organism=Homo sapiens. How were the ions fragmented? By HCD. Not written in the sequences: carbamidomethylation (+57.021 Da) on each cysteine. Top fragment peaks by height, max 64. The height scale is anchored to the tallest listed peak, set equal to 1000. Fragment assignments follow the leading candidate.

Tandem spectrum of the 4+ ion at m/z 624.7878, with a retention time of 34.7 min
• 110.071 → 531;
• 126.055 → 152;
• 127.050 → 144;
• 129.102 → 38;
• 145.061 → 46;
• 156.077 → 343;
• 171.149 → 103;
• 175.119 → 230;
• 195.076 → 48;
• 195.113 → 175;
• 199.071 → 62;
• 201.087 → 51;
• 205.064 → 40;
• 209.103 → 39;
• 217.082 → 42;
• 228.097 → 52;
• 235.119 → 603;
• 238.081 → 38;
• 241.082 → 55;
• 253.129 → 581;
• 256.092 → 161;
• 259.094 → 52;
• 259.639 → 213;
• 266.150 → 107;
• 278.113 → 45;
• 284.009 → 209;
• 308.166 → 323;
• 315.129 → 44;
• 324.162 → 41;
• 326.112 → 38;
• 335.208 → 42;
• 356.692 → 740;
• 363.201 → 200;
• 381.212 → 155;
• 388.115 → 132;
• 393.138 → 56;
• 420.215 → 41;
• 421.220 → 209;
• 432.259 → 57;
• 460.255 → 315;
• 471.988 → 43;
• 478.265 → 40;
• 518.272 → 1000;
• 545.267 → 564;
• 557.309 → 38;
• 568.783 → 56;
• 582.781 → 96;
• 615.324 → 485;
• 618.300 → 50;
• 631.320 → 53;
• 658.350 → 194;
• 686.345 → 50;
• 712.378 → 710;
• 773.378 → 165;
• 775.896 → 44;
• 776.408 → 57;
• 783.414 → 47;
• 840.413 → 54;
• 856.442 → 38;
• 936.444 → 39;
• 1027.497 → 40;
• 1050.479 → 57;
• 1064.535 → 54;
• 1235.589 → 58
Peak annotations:
156.077 → y1
253.129 → y2
324.162 → y3
421.220 → y4
518.272 → y5
259.639 → y5++
615.324 → y6
308.166 → y6++
712.378 → y7
356.692 → y7++
783.414 → y8
775.896 → y15++
145.061 → b2
235.119 → y2-H2O
127.050 → b2-H2O
256.092 → b3-H2O
195.113 → PP internal
199.071 → SE-H2O internal
205.064 → M[Oxidation]G internal
209.103 → HA internal
217.082 → SE internal
241.082 → EE-H2O internal
259.094 → EE internal
266.150 → APP internal
363.201 → APPP internal
460.255 → PPPPA internal
557.309 → PPPPAP internal
631.320 → PHEGPL internal
110.071 → imm. H
Possible sequences: {"GSEEM[Oxidation]GGGPGAPHEGPLHAPPPPAPH": "fairly confident"}
Elemental formula: C108H158N32O35S
Calculated monoisotopic mass: 2495.1288 Da
Precursor mass error: -2.7 ppm
Bond coverage: 10 of 25
Measured neutral mass: 2495.122 Da
Order not shown by the fragments: G1-S2, E3-A11, P12-H18